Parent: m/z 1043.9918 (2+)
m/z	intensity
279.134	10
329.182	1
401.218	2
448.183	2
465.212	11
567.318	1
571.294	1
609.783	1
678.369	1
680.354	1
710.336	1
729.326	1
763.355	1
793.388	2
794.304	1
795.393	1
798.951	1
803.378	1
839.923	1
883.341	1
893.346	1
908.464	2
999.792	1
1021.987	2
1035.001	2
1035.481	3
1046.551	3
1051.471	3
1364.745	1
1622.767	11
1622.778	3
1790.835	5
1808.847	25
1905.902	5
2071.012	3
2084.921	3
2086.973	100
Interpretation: GVEVTVGHEQEEGGK(hib)WPY [low]
Assigned peaks: 279.134 = y(2) | 329.182 = internal GGK(hib) | 465.212 = y(3) | 567.318 = b(6)-H2O | 793.388 = y(6) | 803.378 = b(15)-NH3²⁺ | 1035.481 = precursor-NH3²⁺ | 1051.471 = y(8) | 1622.767 = b(15) | 1790.835 = b(16)-H2O | 1808.847 = b(16) | 1905.902 = b(17) | 2086.973 = precursor

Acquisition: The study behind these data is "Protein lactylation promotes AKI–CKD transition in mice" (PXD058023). Source species: Mus musculus. The sample: material: kidney. The protease used was trypsin. Data were collected on timsTOF Pro. Multiply charged fragments may be listed at their singly charged m/z, since the data were charge-deconvoluted.